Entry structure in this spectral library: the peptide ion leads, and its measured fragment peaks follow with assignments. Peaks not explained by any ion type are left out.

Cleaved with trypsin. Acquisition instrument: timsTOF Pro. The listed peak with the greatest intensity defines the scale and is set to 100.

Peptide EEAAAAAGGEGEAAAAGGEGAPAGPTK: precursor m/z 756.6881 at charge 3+
383.157 17 b4-18
401.167 20 b4
454.192 25 b5-18
472.205 21 b5
525.229 22 b6-18
543.240 28 b6
570.326 73 y6
596.267 16 b7-18
614.277 19 b7
698.383 54 y8
827.435 24 y9
884.449 60 y10
941.471 100 y11
1012.508 57 y12
1043.431 70 b12
1083.549 34 y13
1114.465 89 b13
1185.504 78 b14
Est. probability: 99%

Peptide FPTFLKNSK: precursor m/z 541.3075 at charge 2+
346.178 16 b3
348.186 31 y3
458.271 16 y4-18
476.286 34 y4
589.370 54 y5
701.398 13 internal PTFLKN
736.442 80 y6
819.467 26 y7-18
837.484 100 y7
934.546 84 y8
Est. probability: 99%

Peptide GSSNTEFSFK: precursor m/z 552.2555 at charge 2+
294.184 8 y2
328.130 11 b4-18
381.214 30 y3
447.187 9 b5
528.281 92 y4
639.313 8 y5-18
657.324 92 y5
758.371 100 y6
854.406 9 y7-18
872.416 57 y7
941.436 72 y8-18
942.423 24 y8-17
959.448 75 y8
Est. probability: 99%

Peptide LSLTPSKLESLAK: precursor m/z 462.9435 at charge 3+
394.747 18 y7(2+)
537.320 17 y10(2+)
547.307 27 y5
555.316 20 internal PSKLE
642.348 37 internal PSKLES
660.394 48 y6
727.433 14 b7
875.521 22 y8
972.566 100 y9
Est. probability: 90%

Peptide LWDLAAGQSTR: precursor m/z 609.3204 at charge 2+
272.178 10 a2
300.154 2 internal DLA
300.172 5 b2
363.203 2 y3
371.194 3 internal DLAA
415.198 30 b3
486.236 2 internal WDLA
491.256 5 y4
544.262 3 y10-17(2+)
548.281 28 y5
602.293 3 y6-17
619.317 57 y6
690.354 71 y7
803.439 38 y8
900.453 6 y9-18
918.467 100 y9
1104.550 7 y10
Est. probability: 99%

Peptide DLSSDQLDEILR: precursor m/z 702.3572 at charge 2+
229.122 10 b2
288.206 9 y2
298.139 17 b3-18
316.151 17 b3
385.171 5 b4-18
401.286 18 y3
418.160 8 internal SSDQ
500.202 6 b5-18
518.211 10 b5
530.330 39 y4
544.779 5 y9(2+)
579.296 5 y10-18(2+)
628.260 7 b6-18
645.357 100 y5
758.442 70 y6
759.349 8 b7
869.471 15 y7-17
886.502 55 y7
984.502 7 y8-17
1001.530 46 y8
1070.551 8 y9-18
1088.558 74 y9
1157.588 5 y10-18
1158.580 8 y10-17
1175.596 97 y10
Est. probability: 99%